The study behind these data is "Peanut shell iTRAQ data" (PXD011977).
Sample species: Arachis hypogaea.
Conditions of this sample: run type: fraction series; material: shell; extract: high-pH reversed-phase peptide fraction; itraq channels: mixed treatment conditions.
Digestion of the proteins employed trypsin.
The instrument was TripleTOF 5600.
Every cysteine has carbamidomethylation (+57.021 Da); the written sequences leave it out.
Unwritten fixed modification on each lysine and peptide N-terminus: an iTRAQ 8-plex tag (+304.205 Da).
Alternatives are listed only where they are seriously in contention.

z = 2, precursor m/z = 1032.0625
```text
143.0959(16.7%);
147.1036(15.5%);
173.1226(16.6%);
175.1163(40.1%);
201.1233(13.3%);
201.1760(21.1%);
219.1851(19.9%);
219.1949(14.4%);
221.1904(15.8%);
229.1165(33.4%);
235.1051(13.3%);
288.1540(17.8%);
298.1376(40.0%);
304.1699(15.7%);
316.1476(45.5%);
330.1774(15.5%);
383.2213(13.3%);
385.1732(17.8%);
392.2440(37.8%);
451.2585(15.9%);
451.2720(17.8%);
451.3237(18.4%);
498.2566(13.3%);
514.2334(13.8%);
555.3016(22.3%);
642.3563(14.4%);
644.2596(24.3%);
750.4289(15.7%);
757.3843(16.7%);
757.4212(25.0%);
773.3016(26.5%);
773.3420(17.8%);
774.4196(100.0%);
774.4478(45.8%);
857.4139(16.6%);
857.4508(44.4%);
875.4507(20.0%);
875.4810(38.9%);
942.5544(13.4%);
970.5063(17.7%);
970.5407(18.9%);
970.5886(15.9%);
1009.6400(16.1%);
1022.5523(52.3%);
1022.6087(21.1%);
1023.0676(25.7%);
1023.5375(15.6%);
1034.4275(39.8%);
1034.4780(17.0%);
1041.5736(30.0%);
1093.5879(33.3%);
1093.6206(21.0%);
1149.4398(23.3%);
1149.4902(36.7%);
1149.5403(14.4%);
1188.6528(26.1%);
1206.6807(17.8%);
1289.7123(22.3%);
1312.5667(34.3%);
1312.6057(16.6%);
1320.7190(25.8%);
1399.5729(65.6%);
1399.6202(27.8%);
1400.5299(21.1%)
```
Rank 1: SYSTNLAFTPPEYLR - 0.99
Mods: only the fixed ones | Elemental formula: C88[13C]7H143N22[15N]O28 | Calculated mass: 2062.0678 Da | Error: +20.7 ppm | Explained intensity: 27% | Measured neutral mass: 2062.110 Da | Order not fixed by the main ion series: S3-T4, A7-F8, P10-E12, Y13-L14
Assignments: 774.42 (y(6)), 857.45 (y(7)-H2O), 175.12 (y(1)), 392.24 (b(1)), 1093.59 (y(9)), 1188.65 (y(10)-H2O), 1320.72 (y(11)), 555.30 (b(2)), 875.45 (y(7)), 451.27 (y(3)), 970.51 (b(6)), 757.38 (y(6)-NH3), 857.41 (b(5)), 1023.54 (precursor-NH3++)